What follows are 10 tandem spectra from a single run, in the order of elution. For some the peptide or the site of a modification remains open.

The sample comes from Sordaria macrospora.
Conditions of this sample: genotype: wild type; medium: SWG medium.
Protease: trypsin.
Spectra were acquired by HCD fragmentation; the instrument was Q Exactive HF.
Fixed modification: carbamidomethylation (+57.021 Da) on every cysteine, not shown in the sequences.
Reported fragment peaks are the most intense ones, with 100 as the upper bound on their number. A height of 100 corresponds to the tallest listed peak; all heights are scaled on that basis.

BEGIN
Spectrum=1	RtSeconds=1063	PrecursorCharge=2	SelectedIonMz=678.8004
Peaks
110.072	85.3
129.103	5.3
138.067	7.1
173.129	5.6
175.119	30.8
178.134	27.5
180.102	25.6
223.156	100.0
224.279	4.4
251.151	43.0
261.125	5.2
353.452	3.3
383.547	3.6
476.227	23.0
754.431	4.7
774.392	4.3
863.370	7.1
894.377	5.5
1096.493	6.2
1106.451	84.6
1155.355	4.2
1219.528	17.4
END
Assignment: HIGGESANDWDR
Estimated confidence: 90%
Monoisotopic mass: 1355.5854 Da | Protein: Acyltransferase MbtK/IucB-like conserved domain-containing protein (SMACR_03581, A0A8S9A7N2)
Interpreted peaks:
mz,ion
175.119,y1
476.227,y3
863.370,y7
1106.451,y10
1219.528,y11
251.151,b2
223.156,a2
110.072,imm H

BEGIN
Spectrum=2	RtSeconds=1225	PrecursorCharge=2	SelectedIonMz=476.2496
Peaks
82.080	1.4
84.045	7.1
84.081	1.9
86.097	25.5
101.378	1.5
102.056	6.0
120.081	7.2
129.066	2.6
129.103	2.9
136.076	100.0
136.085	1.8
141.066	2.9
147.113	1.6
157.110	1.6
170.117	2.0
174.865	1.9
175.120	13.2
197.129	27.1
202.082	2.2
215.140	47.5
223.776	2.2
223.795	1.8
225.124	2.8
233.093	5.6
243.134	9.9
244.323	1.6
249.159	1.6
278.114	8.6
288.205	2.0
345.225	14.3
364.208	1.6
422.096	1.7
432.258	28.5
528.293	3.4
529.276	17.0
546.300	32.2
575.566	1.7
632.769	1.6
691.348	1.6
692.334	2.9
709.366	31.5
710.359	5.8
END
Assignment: ELYNSGLR
Estimated confidence: 99%
Monoisotopic mass: 950.4821 Da | Protein: T-complex protein 1 subunit theta (SMACR_01988, A0A8S8ZQT0)
Interpreted peaks:
mz,ion
175.120,y1
288.205,y2
345.225,y3
432.258,y4
546.300,y5
709.366,y6
243.134,b2
157.110,y1-H2O
528.293,y5-H2O
529.276,y5-NH3
691.348,y6-H2O
692.334,y6-NH3
225.124,b2-H2O
102.056,a1
215.140,a2
202.082,int(NS)
278.114,int(YN)
84.045,imm E-H2O
86.097,imm L/I
136.076,imm Y

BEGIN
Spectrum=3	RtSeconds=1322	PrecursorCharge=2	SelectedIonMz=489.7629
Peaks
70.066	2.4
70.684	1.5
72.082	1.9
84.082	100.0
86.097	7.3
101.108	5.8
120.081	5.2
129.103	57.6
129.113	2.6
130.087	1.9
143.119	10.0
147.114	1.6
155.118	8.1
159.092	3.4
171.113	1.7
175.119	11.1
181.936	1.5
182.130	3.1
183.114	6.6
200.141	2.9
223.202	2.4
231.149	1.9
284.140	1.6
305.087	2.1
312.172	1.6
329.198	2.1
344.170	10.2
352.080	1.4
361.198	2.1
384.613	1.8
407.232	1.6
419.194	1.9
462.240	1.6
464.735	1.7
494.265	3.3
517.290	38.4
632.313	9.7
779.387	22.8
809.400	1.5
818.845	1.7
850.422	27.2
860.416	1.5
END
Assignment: KAFDGVWR
Estimated confidence: 99%
Monoisotopic mass: 977.5083 Da | Protein: Aldehyde dehydrogenase (SMACR_08869, A0A8S8ZEQ2)
Interpreted peaks:
mz,ion
175.119,y1
361.198,y2
517.290,y4
632.313,y5
779.387,y6
850.422,y7
200.141,b2
462.240,b4
344.170,y2-NH3
182.130,b2-H2O
183.114,b2-NH3
329.198,b3-H2O
101.108,a1
419.194,int(FDGV)
72.082,imm V
84.082,imm K-NH3
120.081,imm F
129.113,imm R
159.092,imm W

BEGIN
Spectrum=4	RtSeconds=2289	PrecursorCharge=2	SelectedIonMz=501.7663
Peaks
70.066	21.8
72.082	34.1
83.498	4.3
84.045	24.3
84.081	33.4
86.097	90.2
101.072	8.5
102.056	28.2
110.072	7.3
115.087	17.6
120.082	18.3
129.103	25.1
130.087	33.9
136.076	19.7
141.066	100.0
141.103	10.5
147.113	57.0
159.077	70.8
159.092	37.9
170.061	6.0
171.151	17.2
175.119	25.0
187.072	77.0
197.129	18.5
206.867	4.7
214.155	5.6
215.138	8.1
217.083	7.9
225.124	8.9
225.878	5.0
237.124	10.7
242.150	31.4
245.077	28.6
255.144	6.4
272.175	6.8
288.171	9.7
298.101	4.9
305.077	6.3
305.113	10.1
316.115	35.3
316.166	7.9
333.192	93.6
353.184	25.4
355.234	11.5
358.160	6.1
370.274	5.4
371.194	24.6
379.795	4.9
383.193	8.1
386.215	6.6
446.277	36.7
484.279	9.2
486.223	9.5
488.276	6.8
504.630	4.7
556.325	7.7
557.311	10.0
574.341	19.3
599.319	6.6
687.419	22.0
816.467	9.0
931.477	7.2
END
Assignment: ADELQIWK
Estimated confidence: 99%
Monoisotopic mass: 1001.5182 Da | Protein: Aspartokinase (SMACR_04468, A0A8S8ZZG5)
Interpreted peaks:
mz,ion
147.113,y1
333.192,y2
446.277,y3
574.341,y4
687.419,y5
816.467,y6
187.072,b2
316.115,b3
129.103,y1-H2O
130.087,y1-NH3
316.166,y2-NH3
556.325,y4-H2O
557.311,y4-NH3
298.101,b3-H2O
159.077,a2
214.155,int(LQ-CO)
217.083,int(DE-CO)
242.150,int(LQ)
245.077,int(DE)
353.184,int(ELQ-H2O)
355.234,int(LQI)
358.160,int(DEL)
371.194,int(ELQ)
484.279,int(ELQI)
486.223,int(DELQ)
84.045,imm E-H2O
84.081,imm K-NH3
86.097,imm L/I
101.072,imm Q
102.056,imm E
159.092,imm W

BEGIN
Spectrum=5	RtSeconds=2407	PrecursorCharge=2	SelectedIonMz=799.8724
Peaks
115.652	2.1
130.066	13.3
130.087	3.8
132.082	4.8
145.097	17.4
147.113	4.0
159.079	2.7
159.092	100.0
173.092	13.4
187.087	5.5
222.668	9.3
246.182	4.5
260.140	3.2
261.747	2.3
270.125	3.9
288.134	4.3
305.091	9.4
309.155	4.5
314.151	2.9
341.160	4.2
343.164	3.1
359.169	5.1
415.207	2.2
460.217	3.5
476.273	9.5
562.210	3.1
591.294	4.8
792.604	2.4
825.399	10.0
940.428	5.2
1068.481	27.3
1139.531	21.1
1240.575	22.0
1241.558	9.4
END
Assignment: TAWTAGADSFDTEVK
Estimated confidence: 99%
Monoisotopic mass: 1597.7260 Da | Protein: Phosphoenolpyruvate carboxykinase (ATP) (SMACR_00695, A0A8S8ZZC0)
Interpreted peaks:
mz,ion
147.113,y1
246.182,y2
476.273,y4
591.294,y5
825.399,y7
940.428,y8
1068.481,y10
1139.531,y11
1240.575,y12
173.092,b2
359.169,b3
460.217,b4
130.087,y1-NH3
341.160,b3-H2O
145.097,a2
260.140,int(WT-CO)
270.125,int(WT-H2O)
288.134,int(WT)
159.092,imm W

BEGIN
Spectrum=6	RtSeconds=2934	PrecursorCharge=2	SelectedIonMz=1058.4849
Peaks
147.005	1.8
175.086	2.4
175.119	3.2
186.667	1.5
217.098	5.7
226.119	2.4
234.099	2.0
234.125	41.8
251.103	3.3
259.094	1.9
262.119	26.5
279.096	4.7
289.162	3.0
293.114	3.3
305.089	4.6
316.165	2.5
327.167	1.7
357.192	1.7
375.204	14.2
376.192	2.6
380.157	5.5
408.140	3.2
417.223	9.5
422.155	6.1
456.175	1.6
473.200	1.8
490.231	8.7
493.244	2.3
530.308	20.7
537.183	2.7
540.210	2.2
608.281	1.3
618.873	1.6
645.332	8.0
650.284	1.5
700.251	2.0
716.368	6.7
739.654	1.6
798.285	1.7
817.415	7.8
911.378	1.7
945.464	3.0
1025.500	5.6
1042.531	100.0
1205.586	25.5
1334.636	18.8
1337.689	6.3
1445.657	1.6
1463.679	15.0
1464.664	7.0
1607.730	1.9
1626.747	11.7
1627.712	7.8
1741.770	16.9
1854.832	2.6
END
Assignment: NFIDYEEYPQTADIQNR
Estimated confidence: 99%
Monoisotopic mass: 2114.9545 Da | Protein: Glutamate decarboxylase (SMACR_12755, A0A8S8ZNC3)
Interpreted peaks:
mz,ion
175.119,y1
289.162,y2
417.223,y3
530.308,y4
645.332,y5
716.368,y6
817.415,y7
945.464,y8
1042.531,y9
1205.586,y10
1334.636,y11
1463.679,y12
1626.747,y13
1741.770,y14
1854.832,y15
262.119,b2
375.204,b3
490.231,b4
911.378,b7
1025.500,y9-NH3
1445.657,y12-H2O
357.192,b3-H2O
473.200,b4-NH3
234.125,a2
226.119,int(PQ)
251.103,int(DY-CO)
259.094,int(EE)
279.096,int(DY)
293.114,int(YE)
327.167,int(PQT)
408.140,int(DYE)
422.155,int(YEE)
537.183,int(DYEE)

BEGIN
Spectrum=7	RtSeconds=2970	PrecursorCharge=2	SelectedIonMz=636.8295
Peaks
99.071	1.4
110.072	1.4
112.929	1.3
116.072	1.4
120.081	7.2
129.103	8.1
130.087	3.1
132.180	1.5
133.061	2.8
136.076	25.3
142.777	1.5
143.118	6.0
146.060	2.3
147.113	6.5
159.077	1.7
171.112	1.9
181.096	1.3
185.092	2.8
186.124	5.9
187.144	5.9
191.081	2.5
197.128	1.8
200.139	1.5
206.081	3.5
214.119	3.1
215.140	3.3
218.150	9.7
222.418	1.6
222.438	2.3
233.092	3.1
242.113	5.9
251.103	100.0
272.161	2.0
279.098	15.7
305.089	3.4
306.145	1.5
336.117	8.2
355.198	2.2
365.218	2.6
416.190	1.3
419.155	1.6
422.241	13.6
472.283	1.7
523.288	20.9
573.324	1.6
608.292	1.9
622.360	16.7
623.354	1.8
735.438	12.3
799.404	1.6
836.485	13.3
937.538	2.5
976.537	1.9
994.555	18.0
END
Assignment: DYGTTLVTGFAK
Estimated confidence: 99%
Monoisotopic mass: 1271.6398 Da | Protein: methylcrotonoyl-CoA carboxylase (SMACR_05026, A0A8S9A7U3)
Interpreted peaks:
mz,ion
147.113,y1
218.150,y2
365.218,y3
422.241,y4
523.288,y5
622.360,y6
735.438,y7
836.485,y8
937.538,y9
994.555,y10
279.098,b2
336.117,b3
129.103,y1-H2O
130.087,y1-NH3
200.139,y2-H2O
976.537,y10-H2O
419.155,b4-H2O
251.103,a2
159.077,int(GT)
187.144,int(TL-CO)
197.128,int(TL-H2O)
215.140,int(TL)
306.145,int(TGF)
120.081,imm F
136.076,imm Y

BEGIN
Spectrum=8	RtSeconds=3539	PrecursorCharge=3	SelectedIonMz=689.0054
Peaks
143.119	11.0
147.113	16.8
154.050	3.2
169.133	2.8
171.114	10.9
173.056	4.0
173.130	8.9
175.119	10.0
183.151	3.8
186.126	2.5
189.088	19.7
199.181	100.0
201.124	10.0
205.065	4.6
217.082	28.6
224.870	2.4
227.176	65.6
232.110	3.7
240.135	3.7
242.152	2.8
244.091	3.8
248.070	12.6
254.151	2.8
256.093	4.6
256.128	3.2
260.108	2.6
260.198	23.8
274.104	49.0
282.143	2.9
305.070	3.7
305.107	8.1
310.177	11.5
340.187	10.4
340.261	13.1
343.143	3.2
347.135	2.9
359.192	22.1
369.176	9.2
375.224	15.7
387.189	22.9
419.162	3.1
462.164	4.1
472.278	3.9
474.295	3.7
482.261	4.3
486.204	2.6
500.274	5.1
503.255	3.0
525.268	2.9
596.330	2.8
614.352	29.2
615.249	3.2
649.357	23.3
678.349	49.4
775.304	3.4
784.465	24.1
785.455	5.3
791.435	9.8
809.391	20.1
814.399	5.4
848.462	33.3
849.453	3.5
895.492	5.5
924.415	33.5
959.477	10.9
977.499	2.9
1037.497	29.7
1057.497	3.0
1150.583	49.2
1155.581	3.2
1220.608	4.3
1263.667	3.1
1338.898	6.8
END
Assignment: SEGLISCVDGAQGIGM[Oxidation]VDLK
Estimated confidence: 99%
Monoisotopic mass: 2063.9867 Da | Protein: Aminotransferase class V domain-containing protein (SMACR_07302, A0A8S8ZNT8)
Interpreted peaks:
mz,ion
147.113,y1
260.198,y2
375.224,y3
474.295,y4
678.349,y6
791.435,y7
848.462,y8
217.082,b2
274.104,b3
387.189,b4
500.274,b5
614.352,y6-CH4SO
256.093,b3-H2O
369.176,b4-H2O
482.261,b5-H2O
189.088,a2
359.192,a4
472.278,a5
244.091,int(DGA)
419.162,int(GM[Oxidation]VD)
462.164,int(SCVD)

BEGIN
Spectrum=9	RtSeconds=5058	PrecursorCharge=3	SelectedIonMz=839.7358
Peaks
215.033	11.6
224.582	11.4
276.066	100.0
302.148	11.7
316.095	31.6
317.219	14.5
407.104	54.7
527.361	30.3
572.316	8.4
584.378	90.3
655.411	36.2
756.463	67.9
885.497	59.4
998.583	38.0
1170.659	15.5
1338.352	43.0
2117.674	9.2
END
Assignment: DCMLTEEYSFATALETAGPLGIK
Estimated confidence: 90%
Monoisotopic mass: 2516.1815 Da | Protein: aromatic-amino-acid transaminase (SMACR_04612, A0A8S9A1H6)
Interpreted peaks:
mz,ion
317.219,y3
527.361,y5
584.378,y6
655.411,y7
756.463,y8
885.497,y9
998.583,y10
1170.659,y12
276.066,b2
407.104,b3

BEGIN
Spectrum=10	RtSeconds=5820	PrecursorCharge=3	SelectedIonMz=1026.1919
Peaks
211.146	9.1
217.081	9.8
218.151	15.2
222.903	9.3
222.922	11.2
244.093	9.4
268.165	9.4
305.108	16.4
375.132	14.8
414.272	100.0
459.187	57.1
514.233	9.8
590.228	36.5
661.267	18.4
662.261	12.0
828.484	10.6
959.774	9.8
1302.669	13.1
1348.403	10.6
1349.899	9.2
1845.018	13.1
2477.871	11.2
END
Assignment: [Gln->pyro-Glu]-QYSPMAVNEMVPLIFAGVNGFLDSVPVAK
Estimated confidence: 60%
Interpreted peaks:
mz,ion
218.151,y2
414.272,y4
828.484,y8
459.187,b4
590.228,b5
661.267,b6
211.146,int(PL)
244.093,int(NE)
268.165,int(PVA)
375.132,int(NEM)